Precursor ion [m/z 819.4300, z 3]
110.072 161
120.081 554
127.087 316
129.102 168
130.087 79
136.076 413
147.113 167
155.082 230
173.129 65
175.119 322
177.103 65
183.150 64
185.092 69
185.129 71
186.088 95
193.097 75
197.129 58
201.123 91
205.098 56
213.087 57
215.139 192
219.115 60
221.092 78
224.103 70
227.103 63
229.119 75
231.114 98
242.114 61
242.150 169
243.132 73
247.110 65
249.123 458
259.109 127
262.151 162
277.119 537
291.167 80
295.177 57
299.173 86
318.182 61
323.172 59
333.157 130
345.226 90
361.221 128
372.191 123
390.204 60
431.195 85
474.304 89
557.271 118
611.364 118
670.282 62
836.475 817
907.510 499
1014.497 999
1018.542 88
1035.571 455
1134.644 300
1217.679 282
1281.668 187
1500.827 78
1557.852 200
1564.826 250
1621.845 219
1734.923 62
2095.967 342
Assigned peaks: 175.119 = y(1) +R, 262.151 = y(2) +S, 361.221 = y(3) +V, 474.304 = y(4) +L, 611.364 = y(5) +H, 836.475 = y(7) +PQ, 907.510 = y(8) +A, 1035.571 = y(9) +Q, 1134.644 = y(10) +V, 1281.668 = y(11) +M(ox), 1564.826 = y(14) +PSV, 1621.845 = y(15) +G, 1734.923 = y(16) +L, 277.119 = b(2) +EF, 390.204 = b(3) +L, 1018.542 = y(9)-17, 1217.679 = y(11)-64, 1500.827 = y(14)-64, 1557.852 = y(15)-64, 259.109 = b(2)-18, 372.191 = b(3)-18, 557.271 = b(5)-18, 249.123 = a(2), 127.087 = internal GP-28, 155.082 = internal GP, 177.103 = internal GF-28, 185.092 = internal PS, 186.088 = internal QG, 205.098 = internal GF, 219.115 = internal VM(ox)-28, 224.103 = internal GPS-18, 242.114 = internal GPS, 242.150 = internal LQ, 247.110 = internal VM(ox), 299.173 = internal LQG, 318.182 = internal GFL, 333.157 = internal QGF, 431.195 = internal PSVM(ox), 110.072 = imm(H), 120.081 = imm(F)
Suggested sequence: EFLQGFLGPSVM(ox)VQAPQHLVSR - 0.99
Modifications: oxidation on M12
Matched intensity: 69%
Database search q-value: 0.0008
Observed mass: 2455.268 Da

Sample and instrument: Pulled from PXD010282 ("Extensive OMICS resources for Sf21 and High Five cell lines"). Species listed for the study: Spodoptera frugiperda and Trichoplusia ni. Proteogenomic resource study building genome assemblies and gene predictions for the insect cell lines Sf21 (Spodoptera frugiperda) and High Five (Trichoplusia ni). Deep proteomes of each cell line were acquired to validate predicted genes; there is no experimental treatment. The proteins were cleaved with trypsin. Processing: isotope clusters collapsed and converted to charge 1; other peaks left as measured.